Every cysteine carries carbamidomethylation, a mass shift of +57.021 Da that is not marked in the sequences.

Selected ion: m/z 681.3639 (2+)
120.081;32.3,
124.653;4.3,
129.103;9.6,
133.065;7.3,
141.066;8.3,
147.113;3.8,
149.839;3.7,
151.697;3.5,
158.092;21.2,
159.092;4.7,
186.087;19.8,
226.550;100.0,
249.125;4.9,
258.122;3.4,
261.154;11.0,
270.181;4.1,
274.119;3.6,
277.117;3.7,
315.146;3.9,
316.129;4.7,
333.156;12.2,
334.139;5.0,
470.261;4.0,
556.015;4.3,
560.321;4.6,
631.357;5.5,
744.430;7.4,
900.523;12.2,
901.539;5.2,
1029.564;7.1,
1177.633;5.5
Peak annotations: y1 +K 147.113 | y2 +N 261.154 | y4 +WL 560.321 | y5 +A 631.357 | y6 +L 744.430 | y8 +GV 900.523 | y9 +E 1029.564 | b2 +NA 186.087 | b3 +F 333.156 | y1-H2O 129.103 | b3-H2O 315.146 | b3-NH3 316.129 | a2 158.092 | internal AW 258.122 | internal GVL 270.181 | internal FE 277.117 | internal FEG 334.139 | imm. F 120.081 | imm. W 159.092
Rank 1: NAFEGVLAWLNK [high]
Modified residues: none; Theoretical neutral mass: 1360.7139 Da; Mass error: -0.5 ppm; Cleavages seen: 8 of 11; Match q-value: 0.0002; Order not shown by the fragments: N1-A2, G5-V6, W9-L10

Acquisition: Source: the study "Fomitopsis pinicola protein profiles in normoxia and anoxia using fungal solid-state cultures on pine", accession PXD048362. Source organism: Fomitopsis pinicola. The sample was digested using trypsin. Spectra from Orbitrap Exploris 480.